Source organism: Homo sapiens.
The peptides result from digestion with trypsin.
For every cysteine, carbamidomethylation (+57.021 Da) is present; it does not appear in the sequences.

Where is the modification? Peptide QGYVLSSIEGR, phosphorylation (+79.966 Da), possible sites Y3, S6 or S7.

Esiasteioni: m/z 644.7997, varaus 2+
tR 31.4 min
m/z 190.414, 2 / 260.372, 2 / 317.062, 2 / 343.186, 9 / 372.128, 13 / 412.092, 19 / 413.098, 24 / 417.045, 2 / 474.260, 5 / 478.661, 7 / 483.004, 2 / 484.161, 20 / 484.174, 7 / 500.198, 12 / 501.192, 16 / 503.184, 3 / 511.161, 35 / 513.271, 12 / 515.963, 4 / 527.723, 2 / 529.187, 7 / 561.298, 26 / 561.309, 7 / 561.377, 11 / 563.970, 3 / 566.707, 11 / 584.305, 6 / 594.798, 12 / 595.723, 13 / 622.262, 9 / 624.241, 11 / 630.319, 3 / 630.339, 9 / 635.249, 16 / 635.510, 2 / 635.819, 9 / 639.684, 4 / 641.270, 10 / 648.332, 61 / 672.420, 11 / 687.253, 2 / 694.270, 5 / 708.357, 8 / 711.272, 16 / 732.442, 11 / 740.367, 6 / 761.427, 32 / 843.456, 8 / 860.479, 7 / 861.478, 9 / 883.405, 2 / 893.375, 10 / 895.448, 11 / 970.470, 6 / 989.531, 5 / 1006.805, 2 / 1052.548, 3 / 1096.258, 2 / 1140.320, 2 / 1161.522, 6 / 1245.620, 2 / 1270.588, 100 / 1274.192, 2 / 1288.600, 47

Y3 fits b5 at 641.270, y6 at 648.332 and y7 at 761.427; the alternative, S6, fails to. A modification at Y3 accounts for y7 at 761.427 and y8 at 860.479, whereas one at S7 does not. The site of modification is Y3; the peptide is QGY[Phospho]VLSSIEGR.

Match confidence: 0.99
Matched peaks: 412.092 [b3-NH3], 474.260 [y4], 511.161 [b4-NH3], 561.298 [y5], 624.241 [b5-NH3], 630.319 [y6-H2O], 641.270 [b5], 648.332 [y6], 711.272 [b6-NH3], 761.427 [y7], 843.456 [y8-NH3], 860.479 [y8], 1288.600 [parent]